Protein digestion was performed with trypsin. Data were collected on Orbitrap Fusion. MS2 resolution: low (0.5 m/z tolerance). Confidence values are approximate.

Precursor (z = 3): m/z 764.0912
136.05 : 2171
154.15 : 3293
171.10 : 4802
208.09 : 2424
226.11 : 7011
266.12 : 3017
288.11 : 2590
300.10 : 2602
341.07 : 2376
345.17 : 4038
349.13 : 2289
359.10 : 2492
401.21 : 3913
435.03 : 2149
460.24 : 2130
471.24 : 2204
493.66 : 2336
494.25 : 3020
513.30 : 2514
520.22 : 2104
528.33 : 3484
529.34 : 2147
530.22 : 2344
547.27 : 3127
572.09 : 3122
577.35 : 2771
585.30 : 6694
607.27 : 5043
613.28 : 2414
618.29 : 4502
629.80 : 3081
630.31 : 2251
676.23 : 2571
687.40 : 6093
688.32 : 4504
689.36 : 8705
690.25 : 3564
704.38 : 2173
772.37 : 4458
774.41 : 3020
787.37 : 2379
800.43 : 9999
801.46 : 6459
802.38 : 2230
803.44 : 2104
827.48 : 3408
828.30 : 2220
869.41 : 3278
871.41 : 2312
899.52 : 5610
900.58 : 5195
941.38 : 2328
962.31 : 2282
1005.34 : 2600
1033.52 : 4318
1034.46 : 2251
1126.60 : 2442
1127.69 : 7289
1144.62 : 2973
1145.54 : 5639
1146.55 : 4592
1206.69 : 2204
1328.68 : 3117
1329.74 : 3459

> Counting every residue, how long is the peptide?
23 residues.

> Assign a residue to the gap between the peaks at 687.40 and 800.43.
The spacing of 113.03 matches leucine or isoleucine (L/I), whose residue mass is 113.08.

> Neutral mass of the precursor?
Applying (m/z − 1.00728) × 3 yields 2289.252 Da.

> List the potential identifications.
RGFGVLGIVSGTLAC[+57.0215]LAASEAIK (very high, 99%)

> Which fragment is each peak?
b(8) 800.43
y(7) 689.36
b(7) 687.40
b(9) 899.52
y(6) 618.29
y(10) 1033.52
y(7)(2+) 345.17
b(4)-NH3 or b(8)(2+) 401.21
y(7)+i 690.25
y(5) 547.27
b(14) 1328.68
b(13)(2+) 629.80
b(10)(2+) 494.25
b(12) 1144.62
b(11)-H2O(2+) 513.30
b(12)-H2O 1126.60
b(6)-NH3 613.28
y(5)-NH3 530.22
b(6) 630.31
y(10)+i 1034.46
y(4) 460.24

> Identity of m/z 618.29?
It is y(6) at m/z 618.29: the last 6 residues (ASEAIK), charge 1+.

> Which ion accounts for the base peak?
The ion b(8) accounts for m/z 800.43: the first 8 residues (RGFGVLGI), charge 1+.

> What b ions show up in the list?
b6, b7, b8, b9, b10, b12, b13 and b14.

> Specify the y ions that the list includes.
y4, y5, y6, y7 and y10.